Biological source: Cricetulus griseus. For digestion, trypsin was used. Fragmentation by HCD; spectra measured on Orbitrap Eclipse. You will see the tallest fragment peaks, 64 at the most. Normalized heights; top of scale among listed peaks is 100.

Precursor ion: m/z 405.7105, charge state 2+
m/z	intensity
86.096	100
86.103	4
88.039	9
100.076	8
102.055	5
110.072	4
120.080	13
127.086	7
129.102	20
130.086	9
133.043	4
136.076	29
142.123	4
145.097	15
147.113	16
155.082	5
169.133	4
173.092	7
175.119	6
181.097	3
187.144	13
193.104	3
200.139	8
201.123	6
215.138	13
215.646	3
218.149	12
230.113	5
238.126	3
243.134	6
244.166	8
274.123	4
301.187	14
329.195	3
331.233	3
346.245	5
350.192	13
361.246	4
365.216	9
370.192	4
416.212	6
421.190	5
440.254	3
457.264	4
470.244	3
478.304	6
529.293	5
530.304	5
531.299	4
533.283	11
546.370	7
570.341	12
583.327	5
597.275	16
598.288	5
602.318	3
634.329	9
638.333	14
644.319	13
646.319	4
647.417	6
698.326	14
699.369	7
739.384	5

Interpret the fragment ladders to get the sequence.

The precursor at m/z 405.7105 with charge 2+ has a neutral mass of 809.406 Da.

Reading the y ions from the C-terminus, with water plus a proton (19.018) as the start:
y1 147.113: +128.095 = K
y2 218.149: +71.036 = A
y3 365.216: +147.067 = F
y4 478.304: +113.088 = L/I
y5 638.333: +160.029 = C(+57.02)
y6 739.384: +101.051 = T
From the last y ion up to MH+: 71.03 = A

It matches ATC(+57.02)LFAK, which is 809.411 Da by calculation. The masses do not tell L from I, so that choice is not read from the ladders.

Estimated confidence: 99%
Explained peaks: 147.113 y1, 218.149 y2, 365.216 y3, 478.304 y4, 638.333 y5, 739.384 y6, 370.192 y6^2+, 173.092 b2, 129.102 y1-18, 130.086 y1-17, 200.139 y2-18, 201.123 y2-17, 155.082 b2-18, 145.097 a2, 421.190 internal-C(+57.02)LF, 86.096 imm L/I, 120.080 imm F, 133.043 imm C(cam)